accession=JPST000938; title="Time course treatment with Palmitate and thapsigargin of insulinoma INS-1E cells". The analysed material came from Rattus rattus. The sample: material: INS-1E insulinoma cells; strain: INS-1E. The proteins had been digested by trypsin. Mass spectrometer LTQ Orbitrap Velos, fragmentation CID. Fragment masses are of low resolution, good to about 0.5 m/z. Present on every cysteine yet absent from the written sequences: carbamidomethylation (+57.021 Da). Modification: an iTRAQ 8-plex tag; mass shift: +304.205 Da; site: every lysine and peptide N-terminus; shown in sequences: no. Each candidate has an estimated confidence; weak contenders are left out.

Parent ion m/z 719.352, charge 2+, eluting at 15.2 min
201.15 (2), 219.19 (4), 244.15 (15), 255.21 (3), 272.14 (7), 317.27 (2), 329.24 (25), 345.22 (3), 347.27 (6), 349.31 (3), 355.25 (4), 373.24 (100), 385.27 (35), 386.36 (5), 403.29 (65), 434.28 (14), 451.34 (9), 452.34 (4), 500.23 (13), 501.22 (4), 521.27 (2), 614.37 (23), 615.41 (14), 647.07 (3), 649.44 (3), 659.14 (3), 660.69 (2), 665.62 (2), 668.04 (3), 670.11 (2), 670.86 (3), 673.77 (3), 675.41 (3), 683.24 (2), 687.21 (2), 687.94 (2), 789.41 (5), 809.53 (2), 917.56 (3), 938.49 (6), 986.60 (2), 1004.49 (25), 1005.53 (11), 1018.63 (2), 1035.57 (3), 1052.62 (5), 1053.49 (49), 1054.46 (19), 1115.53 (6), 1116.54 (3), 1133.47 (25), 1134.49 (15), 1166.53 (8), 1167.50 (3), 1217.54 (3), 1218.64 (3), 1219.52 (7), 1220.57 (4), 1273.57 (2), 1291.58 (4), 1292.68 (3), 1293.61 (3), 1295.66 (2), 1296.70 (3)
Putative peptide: ESQCEDIPR - secure, 99%
Mods: only the fixed ones
Theoretical neutral mass: 1436.6872 Da
Share of listed intensity explained: 35%
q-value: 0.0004
Protein match: Serum response factor-binding protein 1 (Srfbp1, Q66H19)
Residues whose order the peaks leave open: P8-R9
Identified fragments: 272.14 [y2], 385.27 [y3], 500.23 [y4], 789.41 [y6], 917.56 [y7], 1004.49 [y8], 434.28 [b1], 521.27 [b2], 649.44 [b3], 809.53 [b4], 938.49 [b5], 1053.49 [b6], 1166.53 [b7], 255.21 [y2-NH3], 1035.57 [b6-H2O], 386.36 [y3 isotope], 501.22 [y4 isotope], 1005.53 [y8 isotope], 1054.46 [b6 isotope], 1167.50 [b7 isotope]